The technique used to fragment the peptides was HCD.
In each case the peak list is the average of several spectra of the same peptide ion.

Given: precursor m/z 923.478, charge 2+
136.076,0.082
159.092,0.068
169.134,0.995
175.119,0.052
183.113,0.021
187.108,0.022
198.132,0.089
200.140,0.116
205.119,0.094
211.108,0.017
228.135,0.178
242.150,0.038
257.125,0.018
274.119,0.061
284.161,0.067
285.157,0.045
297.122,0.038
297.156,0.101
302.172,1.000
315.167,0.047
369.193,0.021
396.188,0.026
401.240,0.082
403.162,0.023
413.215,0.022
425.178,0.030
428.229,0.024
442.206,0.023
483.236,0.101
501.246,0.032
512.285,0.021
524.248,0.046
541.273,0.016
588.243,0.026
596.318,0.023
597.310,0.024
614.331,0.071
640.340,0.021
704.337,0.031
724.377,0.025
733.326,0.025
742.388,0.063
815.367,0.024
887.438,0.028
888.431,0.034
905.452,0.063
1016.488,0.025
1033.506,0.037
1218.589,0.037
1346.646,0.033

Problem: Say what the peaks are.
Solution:
m/z 205.119: y(2) +VS
m/z 302.172: y(3) +P
m/z 401.240: y(4) +V
m/z 228.135: b(2) +NL
m/z 315.167: b(3) +S
m/z 501.246: b(4) +W
m/z 614.331: b(5) +L
m/z 742.388: b(6) +Q
m/z 905.452: b(7) +Y
m/z 1033.506: b(8) +Q
m/z 1218.589: b(10) +QG
m/z 1346.646: b(11) +Q
m/z 187.108: y(2)-18
m/z 284.161: y(3)-18
m/z 211.108: b(2)-17
m/z 297.156: b(3)-18
m/z 483.236: b(4)-18
m/z 596.318: b(5)-18
m/z 597.310: b(5)-17
m/z 724.377: b(6)-18
m/z 887.438: b(7)-18
m/z 888.431: b(7)-17
m/z 1016.488: b(8)-17
m/z 200.140: a(2)
m/z 242.150: int(LQ)
m/z 257.125: int(QQ)
m/z 274.119: int(SW)
m/z 285.157: int(GQV)
m/z 413.215: int(QGQV)
m/z 428.229: int(WLQ)
m/z 442.206: int(QQGQ)
m/z 136.076: Imm-Y
m/z 159.092: Imm-W

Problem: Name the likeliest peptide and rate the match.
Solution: NLSWLQYQQGQVVPVS
Posterior probability: 0.99

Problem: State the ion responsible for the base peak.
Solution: m/z 302.172 represents y(3), namely the last 3 residues (PVS), charge 1+.

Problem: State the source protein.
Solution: Penicillin-binding protein activator LpoA (lpoA, P45464), residues 663 to 678.